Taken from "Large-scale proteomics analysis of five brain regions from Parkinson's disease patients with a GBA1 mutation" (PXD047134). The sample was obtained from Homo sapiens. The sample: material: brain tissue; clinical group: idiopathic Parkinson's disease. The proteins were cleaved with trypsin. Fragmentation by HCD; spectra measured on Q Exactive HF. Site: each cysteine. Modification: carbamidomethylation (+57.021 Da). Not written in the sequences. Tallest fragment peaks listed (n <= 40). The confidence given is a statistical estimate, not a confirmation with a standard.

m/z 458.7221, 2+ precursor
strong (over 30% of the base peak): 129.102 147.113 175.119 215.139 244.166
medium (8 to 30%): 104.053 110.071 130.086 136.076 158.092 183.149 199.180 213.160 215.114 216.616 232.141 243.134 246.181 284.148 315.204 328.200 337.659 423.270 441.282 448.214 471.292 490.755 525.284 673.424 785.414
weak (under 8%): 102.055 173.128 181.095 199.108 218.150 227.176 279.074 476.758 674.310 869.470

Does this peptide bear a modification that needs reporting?
No, none.

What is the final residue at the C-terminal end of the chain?
That is arginine (R).

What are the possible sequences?
ELPESEGR
Match confidence: 95%

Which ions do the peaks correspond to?
mz,ion
175.119,y(1)
232.141,y(2)
448.214,y(4)
674.310,y(6)
337.659,y(6)++
243.134,b(2)
158.092,y(1)-NH3
215.114,y(2)-NH3
102.055,a(1)
215.139,a(2)